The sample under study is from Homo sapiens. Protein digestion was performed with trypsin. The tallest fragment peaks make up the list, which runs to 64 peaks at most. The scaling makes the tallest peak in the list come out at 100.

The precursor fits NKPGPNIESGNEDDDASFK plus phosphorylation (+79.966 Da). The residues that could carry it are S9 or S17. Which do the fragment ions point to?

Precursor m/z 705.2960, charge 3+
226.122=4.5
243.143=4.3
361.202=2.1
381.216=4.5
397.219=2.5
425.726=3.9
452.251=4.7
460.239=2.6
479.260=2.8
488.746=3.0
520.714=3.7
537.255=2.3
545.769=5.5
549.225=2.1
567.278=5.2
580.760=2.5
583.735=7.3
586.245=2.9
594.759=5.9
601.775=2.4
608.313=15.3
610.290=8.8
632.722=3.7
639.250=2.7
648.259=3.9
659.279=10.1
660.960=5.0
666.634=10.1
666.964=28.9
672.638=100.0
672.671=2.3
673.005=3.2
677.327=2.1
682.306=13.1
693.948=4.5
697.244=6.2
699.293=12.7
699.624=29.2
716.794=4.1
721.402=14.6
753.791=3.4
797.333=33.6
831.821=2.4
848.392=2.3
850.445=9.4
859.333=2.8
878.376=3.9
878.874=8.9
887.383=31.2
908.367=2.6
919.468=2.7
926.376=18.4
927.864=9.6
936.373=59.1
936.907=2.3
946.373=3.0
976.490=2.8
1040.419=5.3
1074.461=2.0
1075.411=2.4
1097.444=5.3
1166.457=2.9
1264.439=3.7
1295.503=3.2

The observation of y6 at 682.306, y7 at 797.333 and y8 at 926.376 is consistent with S9 and inconsistent with S17. S9 is the site: NKPGPNIES[Phospho]GNEDDDASFK.

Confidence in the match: 0.99
Matched peaks: b2-NH3 (226.12); b2 (243.14); b7^2 (361.20); y3 (381.22); b4 (397.22); b8^2 (425.73); y4 (452.25); b9-H3PO4^2 (460.24); internal PGPNI (479.26); b10-H3PO4^2 (488.75); y9^2 (520.71); b11-H3PO4^2 (545.77); y10^2 (549.23); y5 (567.28); y11-H3PO4^2 (583.74); b11-NH3^2 (586.25); b11^2 (594.76); b6 (608.31); b12-H3PO4^2 (610.29); y11^2 (632.72); y12-H3PO4^2 (648.26); b12^2 (659.28); precursor-H3PO4^3 (672.64); y6 (682.31); y12^2 (697.24); precursor-H2O^3 (699.29); precursor-NH3^3 (699.62); b13^2 (716.79); b7 (721.40); y13^2 (753.79); y7 (797.33); b15^2 (831.82); b8 (850.45); y15^2 (859.33); y17-H3PO4^2 (887.38); y8-H2O (908.37); b9-H3PO4 (919.47); y8 (926.38); y17-NH3^2 (927.86); y17^2 (936.37); b10-H3PO4 (976.49); y9 (1040.42); b10 (1074.46); y10 (1097.44); y11-H3PO4 (1166.46); y11 (1264.44); y12-H3PO4 (1295.50)